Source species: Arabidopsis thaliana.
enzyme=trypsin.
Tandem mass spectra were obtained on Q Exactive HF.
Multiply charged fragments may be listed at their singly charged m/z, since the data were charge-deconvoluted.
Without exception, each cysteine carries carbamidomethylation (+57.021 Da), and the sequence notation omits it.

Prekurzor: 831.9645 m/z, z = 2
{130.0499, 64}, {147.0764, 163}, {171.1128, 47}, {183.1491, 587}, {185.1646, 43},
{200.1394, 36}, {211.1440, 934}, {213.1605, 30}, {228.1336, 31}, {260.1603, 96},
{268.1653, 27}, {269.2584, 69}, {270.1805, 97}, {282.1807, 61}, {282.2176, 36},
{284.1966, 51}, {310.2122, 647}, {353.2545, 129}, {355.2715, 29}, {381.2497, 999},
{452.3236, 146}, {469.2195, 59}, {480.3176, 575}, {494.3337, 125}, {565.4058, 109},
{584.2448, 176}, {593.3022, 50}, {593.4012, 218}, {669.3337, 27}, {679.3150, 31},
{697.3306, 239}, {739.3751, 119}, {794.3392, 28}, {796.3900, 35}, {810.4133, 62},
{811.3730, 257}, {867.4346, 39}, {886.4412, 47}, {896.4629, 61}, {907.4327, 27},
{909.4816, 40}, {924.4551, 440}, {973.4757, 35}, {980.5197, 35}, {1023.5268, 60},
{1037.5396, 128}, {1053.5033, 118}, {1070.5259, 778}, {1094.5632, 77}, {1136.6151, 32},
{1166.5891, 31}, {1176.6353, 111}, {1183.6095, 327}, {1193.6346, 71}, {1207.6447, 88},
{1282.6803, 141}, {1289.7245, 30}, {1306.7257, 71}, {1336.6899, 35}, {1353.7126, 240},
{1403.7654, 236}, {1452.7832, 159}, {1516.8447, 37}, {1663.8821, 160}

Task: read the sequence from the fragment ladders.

Precursor m/z = 831.9645, charge = 2+, neutral mass = 1661.914 Da.

y ladder, read from the C-terminal end, beginning with water plus a proton (19.018):
y1 147.0764: +128.0586 = Q
y2 260.1603: +113.0839 = L/I
y ion 739.3751: +479.2148 = a stretch that the mass alone does not identify
y ion 886.4412: +147.0661 = F
y ion 973.4757: +87.0345 = S
y ion 1070.5259: +97.0502 = P
y ion 1183.6095: +113.0836 = L/I
y ion 1282.6803: +99.0708 = V
y ion 1353.7126: +71.0323 = A
y ion 1452.7832: +99.0706 = V
The gap from the last y ion to the whole peptide (MH+) is 210.14, which corresponds to a gap (could be L/I + P, in either order)

Reading the b ions from the N-terminus, with a proton (1.007) as the start:
b2 211.1440: +210.1367 = a gap (could be L/I + P, in either order)
b3 310.2122: +99.0682 = V
b4 381.2497: +71.0375 = A
b5 480.3176: +99.0679 = V
b6 593.4012: +113.0836 = L/I
b ion 1176.6353: +583.2341 = a stretch that the mass alone does not identify
b ion 1289.7245: +113.0892 = L/I
b ion 1403.7654: +114.0409 = N
b ion 1516.8447: +113.0793 = L/I
The whole peptide (MH+ - H2O) lies 128.07 above the last b ion, matching Q

Joining the ladders at b 1176.6353 and y 739.3751: 252.08 = a gap (could be D + H, in either order)

Result: <210.1367>VAVLPSF<252.08>LNLQ, incomplete where a mass is shown. L stands for leucine or isoleucine, which have the same mass.

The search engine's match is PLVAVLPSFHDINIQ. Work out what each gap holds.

210.1367 = PL (calculated 210.137)
252.08 = HD (calculated 252.086)
Total: 1661.914 Da calculated, 1661.914 Da from the precursor.

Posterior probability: 0.99
Matched peaks: 381.2497 -> b4+ | 211.1440 -> b2+ | 1070.5259 -> y9+ | 310.2122 -> b3+ | 183.1491 -> a2+ | 480.3176 -> b5+ | 1183.6095 -> y10+ | 1353.7126 -> y12+ | 697.3306 -> internal PSFHDI | 1403.7654 -> b13+ | 593.4012 -> b6+ | 584.2448 -> internal PSFHD | 147.0764 -> y1+ | 1452.7832 -> y13+ | 452.3236 -> a5+ | 1282.6803 -> y11+ | 353.2545 -> a4+ | 739.3751 -> y6+ | 1053.5033 -> y9-NH3+ | 1176.6353 -> b11+ | 565.4058 -> a6+ | 270.1805 -> internal VAV | 260.1603 -> y2+ | 130.0499 -> y1-NH3+ | 469.2195 -> internal PSFH | 284.1966 -> internal LVA | 886.4412 -> y7+ | 171.1128 -> internal VA | 185.1646 -> internal LV-CO | 1516.8447 -> b14+ | 282.2176 -> a3+ | 200.1394 -> internal IN-CO | 973.4757 -> y8+ | 1336.6899 -> y12-NH3+ | 1166.5891 -> y10-NH3+ | 228.1336 -> internal IN | 213.1605 -> internal LV | 1289.7245 -> b12+